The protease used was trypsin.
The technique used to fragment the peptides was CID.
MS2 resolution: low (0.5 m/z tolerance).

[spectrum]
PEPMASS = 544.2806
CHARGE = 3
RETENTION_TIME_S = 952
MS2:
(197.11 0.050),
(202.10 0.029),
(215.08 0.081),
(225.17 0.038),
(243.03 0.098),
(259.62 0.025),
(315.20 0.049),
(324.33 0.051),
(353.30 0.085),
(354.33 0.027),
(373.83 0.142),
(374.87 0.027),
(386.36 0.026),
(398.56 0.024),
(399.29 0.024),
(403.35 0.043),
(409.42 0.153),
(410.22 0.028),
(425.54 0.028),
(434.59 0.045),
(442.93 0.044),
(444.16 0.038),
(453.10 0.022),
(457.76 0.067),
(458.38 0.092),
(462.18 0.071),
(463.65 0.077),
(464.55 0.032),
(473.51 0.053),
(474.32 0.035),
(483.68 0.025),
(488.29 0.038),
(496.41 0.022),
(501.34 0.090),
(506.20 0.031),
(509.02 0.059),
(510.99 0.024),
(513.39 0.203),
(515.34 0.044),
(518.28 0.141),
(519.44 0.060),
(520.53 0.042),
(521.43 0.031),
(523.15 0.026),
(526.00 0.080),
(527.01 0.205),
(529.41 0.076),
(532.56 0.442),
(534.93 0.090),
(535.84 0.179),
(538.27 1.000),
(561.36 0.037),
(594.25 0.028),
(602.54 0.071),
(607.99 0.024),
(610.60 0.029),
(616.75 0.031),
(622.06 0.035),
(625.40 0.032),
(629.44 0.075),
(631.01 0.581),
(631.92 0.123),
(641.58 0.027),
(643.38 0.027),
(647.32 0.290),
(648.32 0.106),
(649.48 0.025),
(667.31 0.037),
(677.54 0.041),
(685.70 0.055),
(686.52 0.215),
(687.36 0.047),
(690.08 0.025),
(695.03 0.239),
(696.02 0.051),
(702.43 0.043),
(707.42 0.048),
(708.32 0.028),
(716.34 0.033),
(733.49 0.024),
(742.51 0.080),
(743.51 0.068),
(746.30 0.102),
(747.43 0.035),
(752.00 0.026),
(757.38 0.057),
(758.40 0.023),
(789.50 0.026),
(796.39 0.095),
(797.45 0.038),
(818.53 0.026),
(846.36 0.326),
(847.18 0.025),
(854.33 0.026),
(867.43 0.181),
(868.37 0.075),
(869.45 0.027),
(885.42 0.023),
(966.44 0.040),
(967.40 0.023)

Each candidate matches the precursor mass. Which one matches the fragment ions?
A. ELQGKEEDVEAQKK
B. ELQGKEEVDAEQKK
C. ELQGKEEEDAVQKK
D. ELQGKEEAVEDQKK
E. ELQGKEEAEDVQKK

D (ELQGKEEAVEDQKK).

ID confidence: high
Peak identities: 403.35 [y3] | 518.28 [y4] | 647.32 [y5] | 746.30 [y6] | 373.83 [y6^2+] | 409.42 [y7^2+] | 631.01 [y11^2+] | 695.03 [y12^2+] | 243.03 [b2] | 885.42 [b8] | 796.39 [b7-H2O] | 867.43 [b8-H2O] | 215.08 [a2] | 501.34 [y13^3+ or y4-NH3] | 519.44 [y4 M+1] | 648.32 [y5 M+1] | 747.43 [y6 M+1] | 797.45 [b7-H2O M+1] | 868.37 [b8-H2O M+1]